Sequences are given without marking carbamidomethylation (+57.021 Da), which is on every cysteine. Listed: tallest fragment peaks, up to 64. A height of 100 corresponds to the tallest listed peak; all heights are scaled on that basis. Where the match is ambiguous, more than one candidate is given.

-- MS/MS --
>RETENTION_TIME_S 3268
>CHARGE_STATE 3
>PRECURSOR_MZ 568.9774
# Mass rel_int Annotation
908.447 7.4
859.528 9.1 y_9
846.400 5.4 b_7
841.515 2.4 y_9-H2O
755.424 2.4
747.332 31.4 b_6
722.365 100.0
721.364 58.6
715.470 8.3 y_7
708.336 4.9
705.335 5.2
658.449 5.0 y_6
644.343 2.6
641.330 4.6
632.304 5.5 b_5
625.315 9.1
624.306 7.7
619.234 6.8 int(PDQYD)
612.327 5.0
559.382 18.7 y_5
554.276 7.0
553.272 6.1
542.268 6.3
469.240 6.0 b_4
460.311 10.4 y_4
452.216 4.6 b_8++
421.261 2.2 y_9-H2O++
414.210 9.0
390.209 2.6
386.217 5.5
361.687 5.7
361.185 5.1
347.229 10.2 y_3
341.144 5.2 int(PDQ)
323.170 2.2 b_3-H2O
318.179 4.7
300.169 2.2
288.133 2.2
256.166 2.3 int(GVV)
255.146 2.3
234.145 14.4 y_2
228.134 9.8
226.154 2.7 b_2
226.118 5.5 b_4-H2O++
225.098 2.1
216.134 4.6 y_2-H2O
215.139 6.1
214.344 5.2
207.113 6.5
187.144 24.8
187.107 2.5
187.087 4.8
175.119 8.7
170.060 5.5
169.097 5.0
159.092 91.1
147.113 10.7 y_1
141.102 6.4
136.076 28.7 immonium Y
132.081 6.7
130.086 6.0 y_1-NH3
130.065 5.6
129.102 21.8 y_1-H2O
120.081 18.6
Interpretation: KPDQYDVGSGVVLLSK
ID confidence: 0.99
Chemical formula: C76H125N19O25
Monoisotopic mass: 1703.9094 Da
Share of listed intensity explained: 33%
Backbone bonds with an ion: 13 of 15
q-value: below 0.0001
Observed mass: 1703.910 Da
Order taken from the database: K1-P2, D3-Q4

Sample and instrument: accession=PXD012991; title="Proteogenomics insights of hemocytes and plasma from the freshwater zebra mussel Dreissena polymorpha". The sample was obtained from Dreissena polymorpha. The sample was digested using trypsin. Which instrument? Q Exactive.